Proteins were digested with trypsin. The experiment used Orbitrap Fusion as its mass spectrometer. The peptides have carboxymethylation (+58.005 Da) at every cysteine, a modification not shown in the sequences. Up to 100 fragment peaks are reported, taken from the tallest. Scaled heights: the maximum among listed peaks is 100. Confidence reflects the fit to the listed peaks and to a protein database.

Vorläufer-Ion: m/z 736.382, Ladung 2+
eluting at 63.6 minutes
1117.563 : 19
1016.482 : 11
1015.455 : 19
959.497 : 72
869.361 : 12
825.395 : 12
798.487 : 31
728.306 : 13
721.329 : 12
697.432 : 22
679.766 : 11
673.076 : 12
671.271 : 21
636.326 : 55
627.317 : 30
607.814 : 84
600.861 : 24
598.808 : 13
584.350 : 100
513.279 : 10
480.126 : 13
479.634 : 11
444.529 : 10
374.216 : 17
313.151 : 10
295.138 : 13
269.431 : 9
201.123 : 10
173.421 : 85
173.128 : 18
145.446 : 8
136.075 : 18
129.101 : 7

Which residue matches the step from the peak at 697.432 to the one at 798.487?
The step is 101.055; threonine (T) has residue mass 101.048 and matches it.

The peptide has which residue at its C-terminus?
That is arginine (R).

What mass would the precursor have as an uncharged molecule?
1470.749 Da, calculated as (m/z − 1.00728) × 2.

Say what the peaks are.
| m/z | ion |
|---|---|
| 374.216 | y3 +AQR |
| 584.350 | y5 +PL |
| 697.432 | y6 +L |
| 798.487 | y7 +T |
| 959.497 | y8 +C |
| 1117.563 | y10 +GT |
| 607.814 | y11++ +P |
| 636.326 | y12++ +G |
| 201.123 | b2 +SL |
| 598.808 | y11-H2O++ |
| 627.317 | y12-H2O++ |
| 173.128 | a2 |
| 313.151 | GPGT internal |

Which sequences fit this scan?
SLGPGTCTLPLAQR (0.99)

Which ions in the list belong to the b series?
b2.